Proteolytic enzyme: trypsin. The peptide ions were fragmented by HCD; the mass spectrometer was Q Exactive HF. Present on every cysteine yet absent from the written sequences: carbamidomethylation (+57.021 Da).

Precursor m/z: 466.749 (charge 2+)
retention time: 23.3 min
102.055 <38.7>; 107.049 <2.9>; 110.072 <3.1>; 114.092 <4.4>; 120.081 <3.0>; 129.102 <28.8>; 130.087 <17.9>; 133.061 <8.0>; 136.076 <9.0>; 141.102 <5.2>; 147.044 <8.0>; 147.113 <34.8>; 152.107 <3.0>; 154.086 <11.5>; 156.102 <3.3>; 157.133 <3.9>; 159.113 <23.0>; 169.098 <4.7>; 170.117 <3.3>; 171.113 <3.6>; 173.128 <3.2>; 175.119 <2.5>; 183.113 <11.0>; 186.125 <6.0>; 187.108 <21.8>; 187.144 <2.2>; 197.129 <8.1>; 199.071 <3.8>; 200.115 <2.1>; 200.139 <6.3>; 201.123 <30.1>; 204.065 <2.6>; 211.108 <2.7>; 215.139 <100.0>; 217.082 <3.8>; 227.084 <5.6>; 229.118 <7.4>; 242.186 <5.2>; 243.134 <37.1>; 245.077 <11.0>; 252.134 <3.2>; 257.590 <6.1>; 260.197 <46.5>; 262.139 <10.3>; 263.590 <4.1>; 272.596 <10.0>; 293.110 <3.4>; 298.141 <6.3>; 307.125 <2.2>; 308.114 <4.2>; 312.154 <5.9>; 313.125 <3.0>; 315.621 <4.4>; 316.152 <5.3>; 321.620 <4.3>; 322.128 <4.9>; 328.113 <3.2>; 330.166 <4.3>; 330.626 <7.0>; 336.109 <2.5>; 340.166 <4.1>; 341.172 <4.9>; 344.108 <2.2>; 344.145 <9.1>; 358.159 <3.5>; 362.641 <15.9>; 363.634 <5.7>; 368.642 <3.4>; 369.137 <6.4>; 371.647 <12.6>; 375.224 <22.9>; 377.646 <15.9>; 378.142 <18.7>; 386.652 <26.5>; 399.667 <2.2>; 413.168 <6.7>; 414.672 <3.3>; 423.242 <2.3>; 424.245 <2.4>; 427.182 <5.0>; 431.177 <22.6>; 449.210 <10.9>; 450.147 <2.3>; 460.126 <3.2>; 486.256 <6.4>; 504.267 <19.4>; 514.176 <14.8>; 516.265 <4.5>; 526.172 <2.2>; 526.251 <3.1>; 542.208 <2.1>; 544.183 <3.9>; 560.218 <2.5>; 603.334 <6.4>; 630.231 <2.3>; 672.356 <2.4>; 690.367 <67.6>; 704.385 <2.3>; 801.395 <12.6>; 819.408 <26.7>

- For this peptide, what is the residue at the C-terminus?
  K, that is, lysine.

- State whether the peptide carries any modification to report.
  None to report.

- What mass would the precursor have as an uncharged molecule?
  The neutral mass is 931.483 Da, from (m/z − 1.00728) × 2.

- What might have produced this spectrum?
  LESVEDLK
ID confidence: high, 99%

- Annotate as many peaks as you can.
  102.055 E immonium; 129.102 y1-H2O; 130.087 y1-NH3; 147.113 y1; 159.113 internal SV-CO; 169.098 internal SV-H2O; 187.108 internal SV; 199.071 internal ES-H2O; 201.123 internal VE-CO; 211.108 internal VE-H2O; 215.139 a2; 217.082 internal ES; 229.118 internal VE; 242.186 y2-H2O; 243.134 b2; 245.077 internal ED; 260.197 y2; 298.141 internal ESV-H2O; 312.154 b3-H2O; 316.152 internal ESV; 330.166 b3; 344.145 internal VED; 358.159 internal EDL; 375.224 y3; 431.177 internal SVED; 486.256 y4-H2O; 504.267 y4; 603.334 y5; 672.356 y6-H2O; 690.367 y6; 801.395 y7-H2O; 819.408 y7

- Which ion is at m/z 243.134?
  m/z 243.134 is labelled b2, which refers to the first 2 residues (LE), charge 1+.

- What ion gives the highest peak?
  The ion a2 gives the peak at m/z 215.139; it corresponds to the first 2 residues (LE), charge 1+, minus CO.

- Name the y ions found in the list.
  y1, y2, y3, y4, y5, y6 and y7.